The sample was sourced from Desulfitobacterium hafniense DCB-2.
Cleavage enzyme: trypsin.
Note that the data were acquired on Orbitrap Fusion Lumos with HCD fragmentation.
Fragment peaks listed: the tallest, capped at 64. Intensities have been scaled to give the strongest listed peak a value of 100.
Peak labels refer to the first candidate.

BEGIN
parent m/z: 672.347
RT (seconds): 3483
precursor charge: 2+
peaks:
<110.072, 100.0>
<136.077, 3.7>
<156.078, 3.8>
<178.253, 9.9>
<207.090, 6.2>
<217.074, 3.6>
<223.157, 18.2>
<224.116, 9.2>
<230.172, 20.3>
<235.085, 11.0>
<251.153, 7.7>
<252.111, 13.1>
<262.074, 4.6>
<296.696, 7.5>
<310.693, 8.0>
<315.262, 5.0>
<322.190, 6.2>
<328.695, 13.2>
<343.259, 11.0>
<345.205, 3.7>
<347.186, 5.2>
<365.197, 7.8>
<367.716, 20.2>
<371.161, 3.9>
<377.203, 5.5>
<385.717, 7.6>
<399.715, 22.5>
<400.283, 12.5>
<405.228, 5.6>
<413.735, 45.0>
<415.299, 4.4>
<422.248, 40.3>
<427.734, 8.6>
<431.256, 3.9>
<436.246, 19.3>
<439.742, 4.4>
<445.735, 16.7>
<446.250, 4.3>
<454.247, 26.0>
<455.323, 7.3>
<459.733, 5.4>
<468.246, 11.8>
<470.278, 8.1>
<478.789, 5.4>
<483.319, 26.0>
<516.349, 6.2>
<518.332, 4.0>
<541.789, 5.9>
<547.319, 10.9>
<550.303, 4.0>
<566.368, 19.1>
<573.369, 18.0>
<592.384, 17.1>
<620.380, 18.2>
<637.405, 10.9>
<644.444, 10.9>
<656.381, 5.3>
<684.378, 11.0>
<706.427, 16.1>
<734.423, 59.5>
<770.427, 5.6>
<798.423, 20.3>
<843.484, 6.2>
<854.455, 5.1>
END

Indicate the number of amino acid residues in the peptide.
9 amino acid residues.

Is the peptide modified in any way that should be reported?
Yes, this peptide carries a TMT 6/10/11-plex tag on the N-terminus and oxidation on M3.

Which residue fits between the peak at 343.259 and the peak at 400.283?
gap=57.024; residue=glycine (G); residue mass=57.021

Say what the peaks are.
immonium H 110.072, immonium Y 136.077, cleaved tag 230.172, a1 315.262, b1 343.259, int. NHI 365.197, b5^2+ 399.715, b2 400.283, b6-17^2+ 459.733, b6^2+ 468.246, b3-64 483.319, b3 547.319, b4-64 620.380, a4 656.381, b4 684.378, b5-64 734.423, a5 770.427, b5 798.423

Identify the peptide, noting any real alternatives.
[TMT6plex]-LGM[Oxidation]HNHINY
Confidence: 0.95

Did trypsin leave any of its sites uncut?
No.

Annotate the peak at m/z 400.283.
Peak m/z 400.283 -> b2: the first 2 residues (LG), charge 1+.